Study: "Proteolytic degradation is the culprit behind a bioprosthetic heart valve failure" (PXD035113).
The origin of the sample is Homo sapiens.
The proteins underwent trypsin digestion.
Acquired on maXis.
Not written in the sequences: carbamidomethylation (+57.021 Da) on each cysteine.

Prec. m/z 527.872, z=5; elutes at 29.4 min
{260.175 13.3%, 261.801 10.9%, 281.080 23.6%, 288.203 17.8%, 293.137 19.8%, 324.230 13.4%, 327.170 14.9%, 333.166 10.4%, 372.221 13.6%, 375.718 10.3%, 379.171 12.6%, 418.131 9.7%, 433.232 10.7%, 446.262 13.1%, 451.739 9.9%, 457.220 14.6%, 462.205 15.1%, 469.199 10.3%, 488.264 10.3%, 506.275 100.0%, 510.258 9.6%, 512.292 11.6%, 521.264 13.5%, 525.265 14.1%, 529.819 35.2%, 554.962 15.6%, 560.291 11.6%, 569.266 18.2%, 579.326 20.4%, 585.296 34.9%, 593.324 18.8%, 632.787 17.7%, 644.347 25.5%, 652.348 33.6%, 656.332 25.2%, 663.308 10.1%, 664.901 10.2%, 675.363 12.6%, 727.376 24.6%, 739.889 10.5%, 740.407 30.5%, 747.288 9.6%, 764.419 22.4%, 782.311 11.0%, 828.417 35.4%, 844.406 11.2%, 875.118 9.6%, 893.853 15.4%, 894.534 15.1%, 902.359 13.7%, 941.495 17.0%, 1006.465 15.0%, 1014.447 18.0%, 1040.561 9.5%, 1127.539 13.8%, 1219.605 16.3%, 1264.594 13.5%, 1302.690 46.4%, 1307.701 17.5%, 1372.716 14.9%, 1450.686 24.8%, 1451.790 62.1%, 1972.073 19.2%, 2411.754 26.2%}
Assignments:
m/z 288.203: y2 +LR
m/z 585.296: y4 +HC
m/z 656.332: y5 +A
m/z 727.376: y6 +A
m/z 828.417: y7 +T
m/z 941.495: y8 +L
m/z 1040.561: y9 +V
m/z 379.171: b4
m/z 1014.447: b10
m/z 1127.539: b11 +I
m/z 1264.594: b12 +H
m/z 632.787: b12²⁺
m/z 782.311: b8-H2O
Peptide matches:
- PGSHFCGGTLIHPSFVLTAAHCLR, 90%
Modified residues: only the fixed ones
Molecular formula: C117H179N35O31S2
Explained intensity: 21%
Bonds covered: 11 of 23
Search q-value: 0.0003
Protein match: Myeloblastin (PRTN3, P24158)
Location: 51-74
Termini: one end was not made by the enzyme
Residues the ladder does not order: P1-H4, F5-L10, P13-F15, H21-C22, L23-R24